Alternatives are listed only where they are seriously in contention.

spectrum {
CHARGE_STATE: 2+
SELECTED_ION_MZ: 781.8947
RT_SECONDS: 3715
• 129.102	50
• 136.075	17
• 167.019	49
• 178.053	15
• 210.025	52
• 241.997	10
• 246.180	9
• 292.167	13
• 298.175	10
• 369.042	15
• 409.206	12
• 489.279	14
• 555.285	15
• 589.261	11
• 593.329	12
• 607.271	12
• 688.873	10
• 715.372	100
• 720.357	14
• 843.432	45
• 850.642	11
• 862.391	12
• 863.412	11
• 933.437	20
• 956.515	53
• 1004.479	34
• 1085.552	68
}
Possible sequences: {"ADYKELQPEVQSR": "99%"}
Calculated monoisotopic mass: 1561.7736 Da
Precursor error: +0.8 ppm
Matched intensity: 50%
Bond coverage: 5 of 12
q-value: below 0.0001
Source protein: Enoyl-[acyl-carrier-protein] reductase [NADH] (fabV, Q9HZP8)
Ions assigned:
mz,ion
136.075,imm(Y)
292.167,int. YK
489.279,y4
589.261,b5-H2O
607.271,b5
715.372,y6
720.357,b6
843.432,y7
956.515,y8
1085.552,y9

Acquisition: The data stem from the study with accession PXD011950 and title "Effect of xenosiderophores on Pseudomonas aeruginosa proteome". Source species: Pseudomonas aeruginosa PAO1. Sample conditions: strain: PAO1; material: cell lysate; medium: iron-starvation medium. For digestion, trypsin was used. Instrument for these spectra: Q Exactive.